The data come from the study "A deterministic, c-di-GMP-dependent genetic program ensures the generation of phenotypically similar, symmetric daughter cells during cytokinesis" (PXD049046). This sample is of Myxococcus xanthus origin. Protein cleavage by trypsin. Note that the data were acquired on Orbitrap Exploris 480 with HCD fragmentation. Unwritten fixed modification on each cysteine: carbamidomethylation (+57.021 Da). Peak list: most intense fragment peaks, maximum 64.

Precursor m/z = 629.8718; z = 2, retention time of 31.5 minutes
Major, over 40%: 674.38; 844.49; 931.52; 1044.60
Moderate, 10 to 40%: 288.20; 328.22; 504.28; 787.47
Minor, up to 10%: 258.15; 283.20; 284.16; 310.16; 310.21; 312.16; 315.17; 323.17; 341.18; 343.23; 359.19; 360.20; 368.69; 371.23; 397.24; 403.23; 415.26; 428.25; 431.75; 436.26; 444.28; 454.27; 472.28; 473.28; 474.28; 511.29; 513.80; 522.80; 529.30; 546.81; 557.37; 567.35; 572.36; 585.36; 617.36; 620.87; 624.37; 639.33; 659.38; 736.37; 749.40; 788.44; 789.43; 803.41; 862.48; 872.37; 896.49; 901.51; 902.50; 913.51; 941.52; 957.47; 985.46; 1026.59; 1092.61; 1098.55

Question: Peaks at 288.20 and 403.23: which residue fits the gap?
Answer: A gap of 115.03 fits aspartate (D), residue mass 115.03.

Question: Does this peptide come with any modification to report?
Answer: No, there is none to report.

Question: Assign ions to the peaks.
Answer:
288.20  y2+
403.23  y3+
504.28  y4+
617.36  y5+
674.38  y6+
787.47  y7+
844.49  y8+
931.52  y9+
1044.60  y10+
522.80  y10++
328.22  b3+
415.26  b4+
472.28  b5+
585.36  b6+
913.51  y9-H2O+
1026.59  y10-H2O+
513.80  y10-H2O++
310.21  b3-H2O+
397.24  b4-H2O+
454.27  b5-H2O+
567.35  b6-H2O+
624.37  b7-H2O+
444.28  a5+
557.37  a6+
620.87  prec-H2O++
258.15  internal LSG
315.17  internal SGLG
371.23  internal LLSG

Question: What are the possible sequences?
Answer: TLLSGLGITDLR
Confidence: near certain, 99%